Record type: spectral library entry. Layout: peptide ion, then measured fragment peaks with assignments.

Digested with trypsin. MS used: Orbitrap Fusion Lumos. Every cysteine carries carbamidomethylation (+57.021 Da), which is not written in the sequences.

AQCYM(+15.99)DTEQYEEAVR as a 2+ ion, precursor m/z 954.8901
133.043;31 [imm C(cam)]  136.076;13 [imm Y]  166.050;8  172.108;4 [a2]  173.128;10
175.119;44 [y1]  178.188;5  183.076;32 [b2-NH3]  200.103;68 [b2]  201.123;6
217.130;8  230.080;6  234.145;4  263.069;7 [int(M(+15.99)D)]  269.124;24
272.070;8  274.187;14 [y2]  279.079;4  289.096;6 [int(QC)]  296.105;52 [int(CY-CO)]
311.106;4 [int(YM(+15.99))]  324.099;27 [int(CY)]  343.107;10 [b3-NH3]  345.224;33 [y3]  360.133;51 [b3]
364.117;5 [int(M(+15.99)DT)]  404.194;5  407.141;11  426.131;7 [int(YM(+15.99)D)]  432.191;6
435.133;8  471.134;15 [int(CYM(+15.99))]  474.265;42 [y4]  488.158;6  495.202;5
585.303;4 [y5-H2O]  586.163;11 [int(CYM(+15.99)D)]  603.308;33 [y5]  766.373;62 [y6]  814.838;5
823.852;4  876.424;8 [y7-H2O]  877.409;14 [y7-NH3]  878.388;5  894.429;57 [y7]
1005.463;9 [y8-H2O]  1023.471;67 [y8]  1080.496;4  1106.497;11  1124.519;97 [y9]
1221.541;12 [y10-H2O]  1222.528;8 [y10-NH3]  1239.543;100 [y10]  1295.541;4  1304.575;9
1322.581;81 [y11-CH4SO]  1368.561;5 [y11-H2O]  1386.584;29 [y11]  1485.640;62 [y12-CH4SO]  1549.638;11 [y12]
1550.620;6  1628.631;5  1645.669;33 [y13-CH4SO]  1709.665;6 [y13]
Chance of being right: 99%

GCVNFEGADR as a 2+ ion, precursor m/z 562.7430
101.071;7  120.080;2 [imm F]  127.050;2  133.043;4 [imm C(cam)]  156.011;1
158.092;2 [y1-NH3]  169.097;2  175.119;19 [y1]  184.006;2  186.125;1 [int(VN-CO)]
190.064;11 [a2]  197.092;1  201.033;20  208.108;1  214.118;5 [int(VN)]
218.059;57 [b2]  226.118;16  232.111;5 [int(CV-CO)]  234.123;2 [int(NF-CO)]  237.123;1
260.106;2 [int(CV)]  262.117;3 [int(NF)]  273.118;3 [y2-NH3]  277.116;2 [int(FE)]  290.146;3 [y2]
316.165;1  317.128;5 [b3]  319.138;1  320.107;1  361.184;4 [y3]
374.143;2  383.166;1  386.149;3  391.160;1 [int(NFE)]  401.179;3 [y4-NH3]
414.144;3 [b4-NH3]  418.204;39 [y4]  431.165;2 [b4]  445.207;1 [y8-H2O++]  529.236;4 [y5-H2O]
530.224;2 [y5-NH3]  533.220;2  547.246;35 [y5]  578.240;2 [b5]  677.289;1 [y6-NH3]
694.314;45 [y6]  704.304;2  773.321;1  774.311;3  790.349;2 [y7-H2O]
791.331;19 [y7-NH3]  808.357;100 [y7]  819.325;6  848.352;2  890.396;8 [y8-NH3]
907.425;66 [y8]  917.368;1  918.395;4
Chance of being right: 99%